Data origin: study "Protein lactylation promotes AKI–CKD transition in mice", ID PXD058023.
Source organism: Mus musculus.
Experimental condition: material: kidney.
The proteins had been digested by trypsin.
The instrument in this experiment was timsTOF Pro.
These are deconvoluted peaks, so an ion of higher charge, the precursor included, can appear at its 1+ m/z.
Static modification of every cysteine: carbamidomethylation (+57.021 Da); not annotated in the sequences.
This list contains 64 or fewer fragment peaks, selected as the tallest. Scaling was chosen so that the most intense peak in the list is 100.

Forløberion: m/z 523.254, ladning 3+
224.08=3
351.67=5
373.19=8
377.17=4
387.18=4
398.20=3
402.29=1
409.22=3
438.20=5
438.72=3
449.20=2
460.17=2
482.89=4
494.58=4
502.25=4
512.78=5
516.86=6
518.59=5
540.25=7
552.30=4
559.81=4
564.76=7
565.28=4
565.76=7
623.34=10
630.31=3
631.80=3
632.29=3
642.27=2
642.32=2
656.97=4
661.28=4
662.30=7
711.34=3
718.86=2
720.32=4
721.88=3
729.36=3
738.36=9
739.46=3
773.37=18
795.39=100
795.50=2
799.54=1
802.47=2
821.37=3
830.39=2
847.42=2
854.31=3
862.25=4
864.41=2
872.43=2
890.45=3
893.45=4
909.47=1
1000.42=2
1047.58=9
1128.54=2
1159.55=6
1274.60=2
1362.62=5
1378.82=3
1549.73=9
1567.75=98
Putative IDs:
#1 MLHDYIGDK[hydroxyisobutyryl]DFK	0.85
Molecular formula: C71H106N16O22S
Calculated mass: 1566.7388 Da
Intensity explained: 58%
Protein: Puromycin-sensitive aminopeptidase (Npepps, Q11011)
Protein's organism: Mus musculus
Identified fragments:
224.08=3 <none>
351.67=5 <none>
373.19=8 <none>
377.17=4 <none>
387.18=4 <b6²⁺>
398.20=3 <y6²⁺>
402.29=1 <none>
409.22=3 <y3>
438.20=5 <none>
438.72=3 <none>
449.20=2 <none>
460.17=2 <none>
482.89=4 <none>
494.58=4 <none>
502.25=4 <none>
512.78=5 <none>
516.86=6 <none>
518.59=5 <none>
540.25=7 <none>
552.30=4 <none>
559.81=4 <none>
564.76=7 <none>
565.28=4 <none>
565.76=7 <none>
623.34=10 <y4>
630.31=3 <none>
631.80=3 <none>
632.29=3 <none>
642.27=2 <b5-H2O>
642.32=2 <none>
656.97=4 <none>
661.28=4 <none>
662.30=7 <none>
711.34=3 <b11²⁺>
718.86=2 <y11²⁺>
720.32=4 <none>
721.88=3 <none>
729.36=3 <none>
738.36=9 <y5>
739.46=3 <none>
773.37=18 <b6>
795.39=100 <y6>
795.50=2 <none>
799.54=1 <none>
802.47=2 <none>
821.37=3 <none>
830.39=2 <b7>
847.42=2 <none>
854.31=3 <none>
862.25=4 <none>
864.41=2 <none>
872.43=2 <none>
890.45=3 <y7-H2O>
893.45=4 <none>
909.47=1 <none>
1000.42=2 <none>
1047.58=9 <none>
1128.54=2 <none>
1159.55=6 <b9>
1274.60=2 <none>
1362.62=5 <none>
1378.82=3 <none>
1549.73=9 <none>
1567.75=98 <prec>